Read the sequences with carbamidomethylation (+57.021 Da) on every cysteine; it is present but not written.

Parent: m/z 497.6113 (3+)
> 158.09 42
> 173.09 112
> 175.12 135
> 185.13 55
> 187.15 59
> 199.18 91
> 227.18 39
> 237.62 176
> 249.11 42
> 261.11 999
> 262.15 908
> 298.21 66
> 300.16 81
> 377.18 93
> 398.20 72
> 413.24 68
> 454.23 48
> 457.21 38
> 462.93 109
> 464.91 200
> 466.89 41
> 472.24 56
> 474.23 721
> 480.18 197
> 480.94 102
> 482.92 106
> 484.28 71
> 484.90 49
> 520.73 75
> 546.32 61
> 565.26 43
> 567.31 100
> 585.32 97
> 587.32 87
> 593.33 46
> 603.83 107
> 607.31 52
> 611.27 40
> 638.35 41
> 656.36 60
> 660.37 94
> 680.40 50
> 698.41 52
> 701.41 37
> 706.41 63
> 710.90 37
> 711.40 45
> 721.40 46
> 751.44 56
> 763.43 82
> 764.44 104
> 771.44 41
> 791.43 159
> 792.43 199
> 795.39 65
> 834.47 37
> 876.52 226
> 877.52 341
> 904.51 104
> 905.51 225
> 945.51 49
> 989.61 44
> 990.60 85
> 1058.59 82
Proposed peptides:
1) ATLDAIIALIPDSR plus a sodium ion in place of a proton (+21.982 Da), site not determined (confidence 0.90)
From protein: CR008 protein (CHLRE_03g169900v5, Q84X79)
Location: 207-220
Species: Chlamydomonas reinhardtii
Measured neutral mass: 1489.812 Da
Peak annotations:
mz,ion
175.12,y1 +R
262.15,y2 +S
377.18,y3 +D
474.23,y4 +P
237.62,y4^2
587.32,y5 +I
771.44,y7 +AL
173.09,b2 +AT
607.31,b6
791.43,b8 +IA
904.51,b9 +L
158.09,y1-17
457.21,y4-17
763.43,a8
876.52,a9
298.21,int AII

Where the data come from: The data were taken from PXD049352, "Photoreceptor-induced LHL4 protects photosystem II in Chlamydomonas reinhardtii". The sample derives from Chlamydomonas reinhardtii. Protein cleavage by trypsin. MS instrument: Orbitrap Exploris 480.